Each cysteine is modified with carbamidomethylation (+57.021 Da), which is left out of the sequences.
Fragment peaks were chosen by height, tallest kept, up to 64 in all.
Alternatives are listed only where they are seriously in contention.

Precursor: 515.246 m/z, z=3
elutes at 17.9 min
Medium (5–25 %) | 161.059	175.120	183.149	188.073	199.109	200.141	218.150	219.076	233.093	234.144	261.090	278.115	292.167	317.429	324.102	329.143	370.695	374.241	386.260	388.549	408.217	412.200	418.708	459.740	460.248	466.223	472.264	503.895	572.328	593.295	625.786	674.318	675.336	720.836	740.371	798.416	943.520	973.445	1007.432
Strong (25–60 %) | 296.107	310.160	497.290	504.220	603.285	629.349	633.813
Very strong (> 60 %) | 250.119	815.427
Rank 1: NYCYKPNTENIK (good, 90%)
Mods: only the fixed ones
Elemental formula: C67H102N18O22S
Backbone bonds with an ion: 4 of 11
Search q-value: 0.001
Precursor neutral mass: 1542.716 Da
Stretches of unproven order: N1-Y2, C3-Y4, P6-E9, N10-K12
Annotated peaks: y(7) 815.427 | a(2) 250.119 | y(10)++ 633.813 | y(8) 943.520 | y(8)++ 472.264 | b(2)-NH3 261.090 | b(2) 278.115 | y(7)++ 408.217 | y(3) 374.241

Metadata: The sample: organism: Plasmodium falciparum; strain: NF54; extract: streptavidin pull-down of biotinylated proteins; method: nanoLC-MS/MS Orbitrap Exploris 480 DDA positive mode. Cleaved with trypsin. The fragments were produced by HCD.